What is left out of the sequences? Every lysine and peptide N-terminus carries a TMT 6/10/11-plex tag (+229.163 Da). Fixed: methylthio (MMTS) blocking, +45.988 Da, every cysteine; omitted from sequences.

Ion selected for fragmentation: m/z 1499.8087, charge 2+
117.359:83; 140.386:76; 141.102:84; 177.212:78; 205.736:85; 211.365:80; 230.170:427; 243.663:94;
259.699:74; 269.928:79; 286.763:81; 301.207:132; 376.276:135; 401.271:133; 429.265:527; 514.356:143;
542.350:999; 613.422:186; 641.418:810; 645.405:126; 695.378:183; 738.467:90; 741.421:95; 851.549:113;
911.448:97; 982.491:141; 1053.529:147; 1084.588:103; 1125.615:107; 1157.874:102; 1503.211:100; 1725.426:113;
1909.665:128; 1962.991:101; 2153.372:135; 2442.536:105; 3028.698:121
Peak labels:
* 376.276 = y1 +K
* 695.378 = y4 +CVA
* 911.448 = y6 +TD
* 982.491 = y7 +A
* 1053.529 = y8 +A
* 301.207 = b1 +A
* 429.265 = b2 +Q
* 542.350 = b3 +L
* 641.418 = b4 +V
* 738.467 = b5 +P
* 851.549 = b6 +L
* 401.271 = a2
* 514.356 = a3
* 613.422 = a4
* 230.170 = whole tag
Rank 1: AQLVPLPASTYVEFTVAATDCVAK (0.90)
Molecular formula: C130[13C]8H222N28[15N]2O39S2 | Calculated mass: 2997.5961 Da | Cleavages seen: 11 of 23 | Species: Oryctolagus cuniculus | Neutral mass: 2997.603 Da | Order taken from the database: P7-V16, T19-D20, C21-A23

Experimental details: The sample material stems from Oryctolagus cuniculus. Sample conditions: strain: New Zealand White; material: left ventricular myocardium; tmt channels: daunorubicin-treated and saline control, 3 animals each. Digested with trypsin. MS instrument: Q Exactive | fragmentation: HCD.